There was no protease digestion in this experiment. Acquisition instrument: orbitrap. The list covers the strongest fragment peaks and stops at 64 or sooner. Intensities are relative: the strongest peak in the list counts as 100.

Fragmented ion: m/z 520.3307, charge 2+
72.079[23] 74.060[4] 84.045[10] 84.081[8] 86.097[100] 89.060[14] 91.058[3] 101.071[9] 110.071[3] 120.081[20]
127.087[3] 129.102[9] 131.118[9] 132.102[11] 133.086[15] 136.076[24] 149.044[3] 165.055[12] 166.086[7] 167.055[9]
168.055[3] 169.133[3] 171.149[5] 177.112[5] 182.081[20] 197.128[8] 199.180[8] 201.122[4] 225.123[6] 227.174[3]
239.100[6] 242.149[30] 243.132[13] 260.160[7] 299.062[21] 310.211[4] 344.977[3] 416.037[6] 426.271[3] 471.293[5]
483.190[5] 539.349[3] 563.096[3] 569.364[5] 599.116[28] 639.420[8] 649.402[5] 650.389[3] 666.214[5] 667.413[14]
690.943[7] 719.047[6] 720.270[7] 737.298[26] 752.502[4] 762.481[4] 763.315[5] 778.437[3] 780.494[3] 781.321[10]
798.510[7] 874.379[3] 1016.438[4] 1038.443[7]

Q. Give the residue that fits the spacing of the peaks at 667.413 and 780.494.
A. The spacing of 113.081 matches leucine or isoleucine (L/I), whose residue mass is 113.084.

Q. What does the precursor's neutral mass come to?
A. Evaluating 2 × (m/z − 1.00728) gives 1038.647 Da.

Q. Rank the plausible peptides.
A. LQKTPVIQL
Probability correct: 0.99
Lower-ranked matches: none in contention

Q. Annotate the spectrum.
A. immonium V = 72.079; immonium T = 74.060; immonium Q-NH3 = 84.045; immonium K-NH3 = 84.081; immonium L/I = 86.097; immonium Q = 101.071; y1 = 132.102; b2-NH3 = 225.123; b2 = 242.149; y2-NH3 = 243.132; y2 = 260.160; internal-PVI = 310.211; internal-KTPV = 426.271; b4 = 471.293; y5 = 569.364; a6 = 639.420; b6-H2O = 649.402; b6-NH3 = 650.389; b6 = 667.413; a7 = 752.502; b7-H2O = 762.481; b7 = 780.494; y7 = 798.510